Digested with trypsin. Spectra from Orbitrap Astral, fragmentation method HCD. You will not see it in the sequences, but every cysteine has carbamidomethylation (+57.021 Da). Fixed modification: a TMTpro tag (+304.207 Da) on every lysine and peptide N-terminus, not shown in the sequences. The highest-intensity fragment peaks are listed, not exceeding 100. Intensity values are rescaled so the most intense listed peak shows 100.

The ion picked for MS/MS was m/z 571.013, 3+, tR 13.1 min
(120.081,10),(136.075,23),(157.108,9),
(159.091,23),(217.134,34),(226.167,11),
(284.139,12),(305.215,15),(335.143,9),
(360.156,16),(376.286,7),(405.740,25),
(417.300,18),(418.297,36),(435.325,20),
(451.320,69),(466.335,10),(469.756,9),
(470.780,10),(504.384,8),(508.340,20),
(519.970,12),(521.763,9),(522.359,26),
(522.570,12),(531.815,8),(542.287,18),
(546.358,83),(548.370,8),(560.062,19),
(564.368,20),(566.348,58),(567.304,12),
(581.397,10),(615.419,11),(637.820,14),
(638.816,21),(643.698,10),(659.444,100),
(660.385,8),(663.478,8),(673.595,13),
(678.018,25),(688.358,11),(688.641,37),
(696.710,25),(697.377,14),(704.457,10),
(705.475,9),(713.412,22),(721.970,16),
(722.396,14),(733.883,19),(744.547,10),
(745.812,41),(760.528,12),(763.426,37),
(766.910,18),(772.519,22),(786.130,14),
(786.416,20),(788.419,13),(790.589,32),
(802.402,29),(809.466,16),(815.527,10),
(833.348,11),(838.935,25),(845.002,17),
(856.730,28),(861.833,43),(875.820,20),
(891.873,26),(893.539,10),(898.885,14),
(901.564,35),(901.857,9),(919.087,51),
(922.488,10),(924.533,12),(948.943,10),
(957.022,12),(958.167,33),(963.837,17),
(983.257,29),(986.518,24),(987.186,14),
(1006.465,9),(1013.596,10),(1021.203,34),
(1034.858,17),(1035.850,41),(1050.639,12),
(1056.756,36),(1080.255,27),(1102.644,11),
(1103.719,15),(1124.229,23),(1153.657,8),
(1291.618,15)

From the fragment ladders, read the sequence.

Converting the precursor at m/z 571.013 (3+) to neutral mass gives 1710.017 Da.

y ladder, read from the C-terminal end, beginning with water plus a proton (19.018):
y1 451.320: +432.302 = K(+304.21)
y2 566.348: +115.028 = D
y3 713.412: +147.064 = F
Going from the last y ion to the whole peptide (MH+): 997.61 = an open gap

b ladder from the N-terminus, baseline proton = 1.007:
b1 418.297: +417.290 = L/I with the terminal +304.21
b2 546.358: +128.061 = Q
b3 659.444: +113.086 = L/I
b4 772.519: +113.075 = L/I
b5 901.564: +129.045 = E

Given the precursor mass, the b ion at 901.564 and the y ion at 713.412 break bonds that are 97.06 apart: P

Result: LQLLEPFDK, 1710.021 Da (calculated). Telling L from I takes more than these masses.

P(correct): 0.99
Peak identities:
659.444,b3
546.358,b2
451.320,y1
566.348,y2
418.297,b1
901.564,b5
405.740,y4^2
772.519,b4
713.412,y3
360.156,internal PFD
305.215,cleaved tag
226.167,y1^2
922.488,y5-NH3
120.081,imm(F)